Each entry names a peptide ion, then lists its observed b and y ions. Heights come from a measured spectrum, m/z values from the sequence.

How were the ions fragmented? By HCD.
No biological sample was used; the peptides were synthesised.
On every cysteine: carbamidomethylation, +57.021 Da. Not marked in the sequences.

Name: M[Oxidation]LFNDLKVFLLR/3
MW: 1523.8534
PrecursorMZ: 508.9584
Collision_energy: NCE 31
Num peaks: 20
175.119 15 y(1)
261.127 11 b(2)
288.203 12 y(2)
324.216 4 y(5) 2+
388.263 18 y(6) 2+
401.287 26 y(3)
408.195 8 b(3)
444.805 35 y(7) 2+
502.319 11 y(8) 2+
548.355 81 y(4)
559.340 37 y(9) 2+
632.874 92 y(10) 2+
637.265 9 b(5)
647.424 100 y(5)
689.416 23 y(11) 2+
750.349 2 b(6)
775.519 24 y(6)
888.603 7 y(7)
1003.630 5 y(8)
1117.673 3 y(9)

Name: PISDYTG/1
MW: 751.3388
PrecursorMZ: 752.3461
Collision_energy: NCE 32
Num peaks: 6
177.087 11 y(2)
211.144 66 b(2)
298.176 35 b(3)
340.150 11 y(3)
413.203 100 b(4)
576.266 21 b(5)

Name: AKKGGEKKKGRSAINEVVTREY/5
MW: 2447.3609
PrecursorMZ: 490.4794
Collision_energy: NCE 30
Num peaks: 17
182.081 2 y(1)
200.139 8 b(2)
328.234 2 b(3)
334.174 4 y(5) 2+
414.259 2 b(8) 2+
467.225 4 y(3)
480.632 6 b(14) 3+
518.646 43 b(15) 3+
561.660 100 b(16) 3+
568.273 53 y(4)
571.320 2 b(6)
594.683 7 b(17) 3+
667.341 73 y(5)
720.444 2 b(14) 2+
766.409 3 y(6)
777.465 7 b(15) 2+
841.987 11 b(16) 2+

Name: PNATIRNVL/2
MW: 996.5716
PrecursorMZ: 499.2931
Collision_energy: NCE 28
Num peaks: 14
132.102 15 y(1)
212.103 60 b(2)
231.170 5 y(2)
283.140 24 b(3)
384.212 23 b(7) 2+
433.746 38 b(8) 2+
501.314 20 y(4)
614.398 30 y(5)
653.373 5 b(6)
715.446 53 y(6)
767.416 10 b(7)
786.483 99 y(7)
866.484 8 b(8)
900.526 100 y(8)

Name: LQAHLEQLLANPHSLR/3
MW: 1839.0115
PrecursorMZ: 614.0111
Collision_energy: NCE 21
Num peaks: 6
305.177 33 y(5) 2+
467.261 33 b(8) 2+
523.803 33 b(9) 2+
609.347 100 y(5)
794.427 33 y(7)
799.942 33 y(14) 2+

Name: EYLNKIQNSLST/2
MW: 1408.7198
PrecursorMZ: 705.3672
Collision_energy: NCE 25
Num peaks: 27
120.066 14 y(1)
207.098 100 y(2)
293.113 53 b(2)
320.182 9 y(3)
406.197 12 b(3)
407.214 7 y(4)
445.243 1 b(7) 2+
502.772 2 y(9) 2+
520.240 9 b(4)
521.257 12 y(5)
545.780 46 b(9) 2+
559.314 7 y(10) 2+
602.322 12 b(10) 2+
640.846 1 y(11) 2+
645.838 21 b(11) 2+
648.335 9 b(5)
649.315 14 y(6)
761.419 19 b(6)
762.399 9 y(7)
889.478 18 b(7)
890.494 13 y(8)
1003.521 9 b(8)
1004.537 23 y(9)
1090.553 16 b(9)
1117.621 17 y(10)
1203.637 22 b(10)
1290.669 1 b(11)

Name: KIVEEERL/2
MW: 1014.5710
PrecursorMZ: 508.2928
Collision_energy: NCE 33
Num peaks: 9
242.186 7 b(2)
288.203 6 y(2)
341.255 3 b(3)
417.246 15 y(3)
442.745 2 b(7) 2+
546.288 13 y(4)
675.331 25 y(5)
774.399 100 y(6)
887.483 36 y(7)

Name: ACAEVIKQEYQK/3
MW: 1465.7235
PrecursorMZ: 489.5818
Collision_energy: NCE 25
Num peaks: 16
147.113 3 y(1)
232.075 17 b(2)
303.112 2 b(3)
412.219 3 y(6) 2+
432.155 1 b(4)
438.235 2 y(3)
468.761 4 y(7) 2+
518.295 7 y(8) 2+
531.223 2 b(5)
567.277 2 y(4)
582.817 13 y(9) 2+
618.335 100 y(10) 2+
695.336 4 y(5)
698.350 34 y(11) 2+
823.431 4 y(6)
936.515 2 y(7)

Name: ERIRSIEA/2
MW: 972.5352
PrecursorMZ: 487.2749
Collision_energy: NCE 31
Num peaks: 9
219.098 11 y(2)
278.172 22 b(4) 2+
286.151 7 b(2)
321.688 16 b(5) 2+
378.230 12 b(6) 2+
422.754 100 y(7) 2+
442.751 92 b(7) 2+
575.315 6 y(5)
688.399 35 y(6)

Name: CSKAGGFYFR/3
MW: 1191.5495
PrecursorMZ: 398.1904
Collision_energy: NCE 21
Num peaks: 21
161.597 1 y(2) 2+
175.119 6 y(1)
243.129 24 y(3) 2+
248.070 2 b(2)
252.615 2 b(5) 2+
281.126 5 b(6) 2+
316.663 10 y(4) 2+
322.187 56 y(2)
345.174 1 y(5) 2+
354.660 6 b(7) 2+
447.202 2 b(4)
473.251 14 y(8) 2+
485.251 100 y(3)
504.223 4 b(5)
516.767 31 y(9) 2+
561.245 18 b(6)
632.319 8 y(4)
689.341 3 y(5)
708.313 18 b(7)
746.362 5 y(6)
817.399 7 y(7)

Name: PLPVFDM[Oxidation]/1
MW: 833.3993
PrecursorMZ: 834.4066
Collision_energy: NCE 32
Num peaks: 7
166.053 20 y(1)
211.144 31 b(2)
281.080 24 y(2)
308.197 17 b(3)
407.265 22 b(4)
428.149 59 y(3)
624.270 100 y(5)